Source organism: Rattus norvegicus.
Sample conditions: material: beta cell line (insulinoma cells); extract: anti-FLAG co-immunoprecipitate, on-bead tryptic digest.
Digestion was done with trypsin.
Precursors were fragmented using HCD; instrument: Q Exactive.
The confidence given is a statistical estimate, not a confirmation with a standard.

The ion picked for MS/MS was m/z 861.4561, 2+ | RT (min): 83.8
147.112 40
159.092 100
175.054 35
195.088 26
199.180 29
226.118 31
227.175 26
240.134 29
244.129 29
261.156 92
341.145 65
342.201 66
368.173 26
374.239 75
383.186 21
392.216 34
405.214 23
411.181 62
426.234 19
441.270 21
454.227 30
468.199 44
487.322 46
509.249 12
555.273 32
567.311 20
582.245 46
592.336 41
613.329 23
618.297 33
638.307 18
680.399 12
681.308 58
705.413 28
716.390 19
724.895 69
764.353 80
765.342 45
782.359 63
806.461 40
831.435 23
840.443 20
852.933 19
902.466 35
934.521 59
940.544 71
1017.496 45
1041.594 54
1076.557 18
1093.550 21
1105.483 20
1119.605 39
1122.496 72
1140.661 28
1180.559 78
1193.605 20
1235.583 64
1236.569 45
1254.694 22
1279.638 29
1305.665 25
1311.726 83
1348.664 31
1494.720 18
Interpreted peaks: 147.112 [y1 +K] | 261.156 [y2 +N] | 374.239 [y3 +L] | 487.322 [y4 +I] | 940.544 [y8] | 1041.594 [y9 +T] | 1140.661 [y10 +V] | 1254.694 [y11 +N] | 1311.726 [y12 +G] | 724.895 [y13^2 +H] | 175.054 [b1 +(carb)-M] | 411.181 [b3 +VH] | 468.199 [b4 +G] | 582.245 [b5 +N] | 681.308 [b6 +V] | 782.359 [b7 +T] | 1122.496 [b10 +PEN] | 1235.583 [b11 +I] | 618.297 [b11^2] | 1348.664 [b12 +I] | 244.129 [y2-NH3] | 716.390 [y13-NH3^2] | 764.353 [b7-H2O] | 765.342 [b7-NH3] | 1105.483 [b10-NH3] | 383.186 [a3] | 852.933 [p-NH3^2] | 195.088 [int(HG)] | 199.180 [int(II-CO)] | 227.175 [int(II)] | 341.145 [int(PEN)] | 454.227 [int(PENI)] | 567.311 [int(PENII)] | 680.399 [int(PENIIL)]
Peptide call: (carb)-MVHGNVTPENIILNK (0.90)
Modified residues: carbamylation on the N-terminus
Chemical formula: C74H124N22O23S
Explained intensity: 60%